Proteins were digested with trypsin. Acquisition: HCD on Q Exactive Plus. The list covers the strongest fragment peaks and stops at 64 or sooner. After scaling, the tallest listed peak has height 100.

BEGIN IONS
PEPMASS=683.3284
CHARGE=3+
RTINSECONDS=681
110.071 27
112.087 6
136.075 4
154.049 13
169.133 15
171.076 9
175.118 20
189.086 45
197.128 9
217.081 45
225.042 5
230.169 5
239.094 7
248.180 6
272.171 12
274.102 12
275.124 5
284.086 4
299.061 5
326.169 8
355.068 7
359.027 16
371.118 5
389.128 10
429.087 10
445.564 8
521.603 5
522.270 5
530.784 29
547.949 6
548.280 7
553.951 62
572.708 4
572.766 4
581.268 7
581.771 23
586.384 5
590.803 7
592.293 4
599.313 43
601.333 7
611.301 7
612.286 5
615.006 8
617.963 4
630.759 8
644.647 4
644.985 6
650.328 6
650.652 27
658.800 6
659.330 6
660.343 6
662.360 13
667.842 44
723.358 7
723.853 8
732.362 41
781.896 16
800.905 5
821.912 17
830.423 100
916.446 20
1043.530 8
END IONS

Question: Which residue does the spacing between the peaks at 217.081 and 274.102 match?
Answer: Gap: 57.021 | Match: glycine (G) | Residue mass: 57.021

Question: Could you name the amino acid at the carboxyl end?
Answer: Arginine, symbol R.

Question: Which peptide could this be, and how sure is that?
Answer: SEGDPVEHHGQGRPIYNR
Confidence: very strong

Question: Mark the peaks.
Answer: imm H at 110.071, imm R-NH3 at 112.087, imm Y at 136.075, int(PV-CO) at 169.133, y1 at 175.118, a2 at 189.086, int(PV) at 197.128, b2 at 217.081, b3 at 274.102, int(HH) at 275.124, int(PVE) at 326.169, b4-H2O at 371.118, b4 at 389.128, y9-NH3++ at 522.270, y9++ at 530.784, y4-NH3 at 548.280, y10-NH3++ at 590.803, y15+++ at 592.293, y10++ at 599.313, y16+++ at 611.301, y11-NH3++ at 659.330, y5 at 662.360, y11++ at 667.842, y12-H2O++ at 723.358, y12-NH3++ at 723.853, y12++ at 732.362, y13++ at 781.896, y14-NH3++ at 821.912, y14++ at 830.423, y16++ at 916.446, y9-NH3 at 1043.530